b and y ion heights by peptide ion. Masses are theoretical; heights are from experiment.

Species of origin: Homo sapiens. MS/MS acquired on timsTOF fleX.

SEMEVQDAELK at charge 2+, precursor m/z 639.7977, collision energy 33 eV
• 477.165: 68 = b4
• 576.233: 87 = b5
• 704.292: 35 = b6
• 802.430: 54 = y7
• 890.356: 44 = b8
• 931.473: 99 = y8
• 1019.399: 96 = b9
• 1062.514: 100 = y9

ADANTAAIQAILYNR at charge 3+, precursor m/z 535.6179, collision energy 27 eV
• 856.416: 93 = b9
• 877.489: 67 = y7
• 927.453: 100 = b10
• 990.573: 58 = y8
• 1040.537: 100 = b11
• 1061.610: 23 = y9

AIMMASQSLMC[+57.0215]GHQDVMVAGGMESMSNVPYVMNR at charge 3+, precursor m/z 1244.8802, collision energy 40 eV
• 779.347: 100 = y13++
• 878.455: 21 = y7
• 992.498: 6 = y8
• 995.937: 45 = b18++
• 1064.494: 14 = b10
• 1079.530: 6 = y9

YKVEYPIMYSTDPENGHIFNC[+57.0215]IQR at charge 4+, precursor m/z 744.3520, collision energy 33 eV
• 837.404: 29 = y6
• 893.477: 34 = b7
• 894.410: 64 = y15++
• 950.488: 73 = y7
• 975.942: 100 = y16++
• 1024.517: 74 = b8
• 1041.462: 66 = y17++
• 1098.004: 90 = y18++

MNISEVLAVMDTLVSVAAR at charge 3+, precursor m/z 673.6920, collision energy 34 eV
• 674.318: 53 = b6
• 787.402: 30 = b7
• 816.494: 45 = y8
• 858.439: 17 = b8
• 931.521: 33 = y9
• 957.507: 100 = b9
• 1062.561: 39 = y10
• 1088.548: 20 = b10
• 1161.630: 89 = y11

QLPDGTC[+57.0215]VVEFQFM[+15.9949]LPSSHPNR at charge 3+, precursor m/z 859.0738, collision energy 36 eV
• 794.390: 100 = y7
• 852.912: 49 = y14++
• 871.398: 46 = b8
• 902.446: 38 = y15++
• 907.474: 93 = y8
• 970.466: 13 = b9
• 982.461: 57 = y16++
• 1032.985: 51 = y17++
• 1054.510: 29 = y9
• 1061.496: 45 = y18++
• 1167.536: 87 = y20++

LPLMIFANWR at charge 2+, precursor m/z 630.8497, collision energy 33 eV
• 693.347: 11 = y5
• 806.431: 5 = y6
• 937.471: 100 = y7
• 1050.555: 29 = y8
• 1147.608: 16 = y9

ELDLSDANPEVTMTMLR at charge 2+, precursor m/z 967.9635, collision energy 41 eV
• 858.384: 92 = b8
• 955.437: 49 = b9
• 980.490: 100 = y8
• 1077.543: 100 = y9
• 1084.479: 23 = b10
• 1191.586: 45 = y10

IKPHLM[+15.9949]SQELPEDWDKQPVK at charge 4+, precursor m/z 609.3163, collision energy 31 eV
• 900.494: 98 = y7
• 918.435: 100 = b15++
• 923.438: 72 = y15++
• 979.980: 81 = y16++
• 1015.521: 61 = y8
• 1144.573: 95 = b19++

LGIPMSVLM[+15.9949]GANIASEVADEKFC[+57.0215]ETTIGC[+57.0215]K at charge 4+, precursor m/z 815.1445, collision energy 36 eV
• 811.475: 12 = b8
• 829.382: 67 = y14++
• 893.903: 92 = y15++
• 937.419: 73 = y16++
• 958.510: 66 = b9
• 968.418: 100 = y8
• 972.938: 48 = y17++
• 1015.531: 35 = b10
• 1029.479: 66 = y18++
• 1086.501: 59 = y19++
• 1086.569: 41 = b11
• 1150.530: 11 = y21++
• 1225.592: 12 = b23++

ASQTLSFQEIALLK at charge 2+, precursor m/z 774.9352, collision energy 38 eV
• 814.503: 25 = y7
• 961.572: 50 = y8
• 992.468: 25 = b9
• 1048.604: 100 = y9
• 1105.552: 43 = b10
• 1161.688: 64 = y10
• 1262.735: 14 = y11

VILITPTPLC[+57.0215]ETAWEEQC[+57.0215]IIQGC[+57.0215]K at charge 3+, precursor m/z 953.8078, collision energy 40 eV
• 811.869: 43 = y13++
• 878.422: 16 = y7
• 948.613: 27 = b9
• 1006.481: 44 = y8
• 1061.474: 48 = y17++
• 1108.643: 23 = b10
• 1135.523: 44 = y9
• 1160.524: 100 = y19++
• 1338.734: 33 = b12

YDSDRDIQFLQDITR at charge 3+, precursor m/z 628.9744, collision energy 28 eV
• 865.369: 71 = b7
• 892.489: 65 = y7
• 993.427: 74 = b8
• 1020.547: 82 = y8
• 1140.496: 100 = b9